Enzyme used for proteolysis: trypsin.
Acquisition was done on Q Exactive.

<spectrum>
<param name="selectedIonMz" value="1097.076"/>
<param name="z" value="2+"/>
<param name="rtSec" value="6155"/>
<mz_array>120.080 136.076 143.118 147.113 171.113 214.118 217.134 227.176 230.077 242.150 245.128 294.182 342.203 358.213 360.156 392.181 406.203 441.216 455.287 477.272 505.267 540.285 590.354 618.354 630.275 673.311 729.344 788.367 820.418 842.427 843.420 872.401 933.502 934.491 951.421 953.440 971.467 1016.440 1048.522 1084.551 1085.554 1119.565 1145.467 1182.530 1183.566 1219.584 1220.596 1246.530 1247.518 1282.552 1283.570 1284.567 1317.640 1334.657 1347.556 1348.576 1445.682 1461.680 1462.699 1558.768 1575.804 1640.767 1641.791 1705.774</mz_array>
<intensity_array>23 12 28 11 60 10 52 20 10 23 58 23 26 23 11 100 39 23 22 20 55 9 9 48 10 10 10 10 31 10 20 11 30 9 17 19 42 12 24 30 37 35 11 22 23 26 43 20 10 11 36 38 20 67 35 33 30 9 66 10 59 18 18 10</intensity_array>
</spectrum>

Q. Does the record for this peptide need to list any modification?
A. No, none.

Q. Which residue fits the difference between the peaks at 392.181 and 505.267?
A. The gap amounts to 113.086; the matching residue is leucine or isoleucine (L/I) at residue mass 113.084.

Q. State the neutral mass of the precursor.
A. Neutral mass = 2 × (m/z − 1.00728) = 2192.137 Da.

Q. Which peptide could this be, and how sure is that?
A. LYDLLLQNTADLSDLVSSGR
P(correct): 99%
Alternatives: nothing close

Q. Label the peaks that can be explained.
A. b3 (392.181), y13 (1334.657), y14 (1462.699), b14 (1575.804), b4 (505.267), b5 (618.354), y12 (1220.596), y4 (406.203), y11 (1119.565), y8 (820.418), y14-NH3 (1445.682), y9 (933.502), internal DLL (342.203), y10 (1048.522), internal DLLL (455.287), a4 (477.272), y13-NH3 (1317.640), imm(Y) (136.076), b14-NH3 (1558.768), a5 (590.354)
Probably mixed in: VALQSDDIELVAVNDPFITTEYM[Oxidation]TYM[Oxidation]FK [z=3] - y1 (147.113), b2 (171.113), y2 (294.182), y3 (441.216), b7 (729.344), b8 (842.427), b9 (971.467), b10 (1084.551)